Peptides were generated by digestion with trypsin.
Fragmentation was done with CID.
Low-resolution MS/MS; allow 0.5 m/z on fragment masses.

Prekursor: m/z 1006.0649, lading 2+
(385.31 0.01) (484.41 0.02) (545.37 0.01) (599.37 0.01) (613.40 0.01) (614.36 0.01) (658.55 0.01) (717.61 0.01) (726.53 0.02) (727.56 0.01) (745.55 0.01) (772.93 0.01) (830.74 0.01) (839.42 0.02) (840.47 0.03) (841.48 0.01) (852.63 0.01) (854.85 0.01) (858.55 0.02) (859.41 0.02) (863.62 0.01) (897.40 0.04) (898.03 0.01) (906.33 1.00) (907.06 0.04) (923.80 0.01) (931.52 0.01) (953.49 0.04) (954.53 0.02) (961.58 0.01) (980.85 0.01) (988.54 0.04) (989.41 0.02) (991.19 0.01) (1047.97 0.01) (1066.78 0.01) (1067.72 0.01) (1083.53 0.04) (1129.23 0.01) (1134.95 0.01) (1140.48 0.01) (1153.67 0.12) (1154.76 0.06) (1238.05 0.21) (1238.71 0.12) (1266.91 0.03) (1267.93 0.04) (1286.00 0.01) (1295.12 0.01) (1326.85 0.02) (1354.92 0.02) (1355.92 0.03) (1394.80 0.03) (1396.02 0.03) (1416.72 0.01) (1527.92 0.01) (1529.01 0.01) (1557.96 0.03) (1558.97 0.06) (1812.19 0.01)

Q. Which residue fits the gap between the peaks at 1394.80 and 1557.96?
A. The gap equals 163.16 and corresponds to tyrosine (Y), which has a residue mass of 163.06.

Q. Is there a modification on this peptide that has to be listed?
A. Yes. Modification(s): a heavy SILAC label on K18.

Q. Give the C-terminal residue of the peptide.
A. It is lysine (K).

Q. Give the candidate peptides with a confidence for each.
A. SLPGVYQISLNLLESELK[+8.0142]
Est. probability: 99%
Next best: none close

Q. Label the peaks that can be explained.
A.
y4+ 484.41
b8-H2O+ 840.47
y16++ 906.33
y8+ 953.49
y8+ 13C 954.53
y10+ 1153.67
y11+ 1266.91
b12-H2O+ 1267.93
y12+ 1394.80
y13+ 1557.96

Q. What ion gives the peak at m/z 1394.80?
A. m/z 1394.80 corresponds to y12+, i.e. the last 12 residues (QISLNLLESELK), charge 1+.